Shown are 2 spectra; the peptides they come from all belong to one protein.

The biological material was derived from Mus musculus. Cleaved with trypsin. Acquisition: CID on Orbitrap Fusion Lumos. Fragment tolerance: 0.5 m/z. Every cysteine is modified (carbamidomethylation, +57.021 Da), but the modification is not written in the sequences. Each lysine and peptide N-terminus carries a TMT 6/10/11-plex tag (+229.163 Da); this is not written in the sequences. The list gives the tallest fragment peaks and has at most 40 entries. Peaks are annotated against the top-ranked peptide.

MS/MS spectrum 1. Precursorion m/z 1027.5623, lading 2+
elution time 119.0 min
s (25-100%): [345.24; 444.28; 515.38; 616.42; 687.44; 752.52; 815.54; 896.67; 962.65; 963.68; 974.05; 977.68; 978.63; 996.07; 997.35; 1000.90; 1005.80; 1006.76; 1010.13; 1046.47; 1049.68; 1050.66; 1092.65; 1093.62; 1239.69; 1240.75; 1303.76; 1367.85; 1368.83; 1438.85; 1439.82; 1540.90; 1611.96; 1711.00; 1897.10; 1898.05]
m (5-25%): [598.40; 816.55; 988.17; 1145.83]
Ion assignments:
mz,ion
752.52,y5
962.65,y7
1049.68,y8
1239.69,y9
1367.85,y10
1438.85,y11
345.24,b1
444.28,b2
515.38,b3
616.42,b4
687.44,b5
815.54,b6
1092.65,b8
598.40,b4-H2O
816.55,b6 isotope
963.68,y7 isotope
Plausible peptides: {"DVATAQW[Trp->Kynurenin]SPLSTTSK": "90%"}

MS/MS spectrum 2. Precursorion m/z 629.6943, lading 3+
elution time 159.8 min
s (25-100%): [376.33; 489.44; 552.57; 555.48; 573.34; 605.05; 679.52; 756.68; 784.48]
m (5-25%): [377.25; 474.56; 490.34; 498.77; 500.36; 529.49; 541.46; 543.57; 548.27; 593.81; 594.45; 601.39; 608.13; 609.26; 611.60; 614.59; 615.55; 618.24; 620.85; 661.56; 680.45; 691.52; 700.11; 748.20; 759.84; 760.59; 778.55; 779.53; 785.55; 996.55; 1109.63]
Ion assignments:
mz,ion
376.33,y1
489.44,y2
679.52,y3
778.55,y4
552.57,y7++
573.34,b4
784.48,b6
996.55,b8
498.77,b8++
1109.63,b9
555.48,b9++
605.05,b10++
700.11,b11++
756.68,b12++
661.56,y3-H2O
760.59,y4-H2O
543.57,y7-H2O++
377.25,y1 isotope
490.34,y2 isotope
680.45,y3 isotope
779.53,y4 isotope
785.55,b6 isotope
Plausible peptides: {"ATGNPNPDIVW[Trp->Kynurenin]LK": "90%"}

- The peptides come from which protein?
  Titin (Ttn, A2ASS6).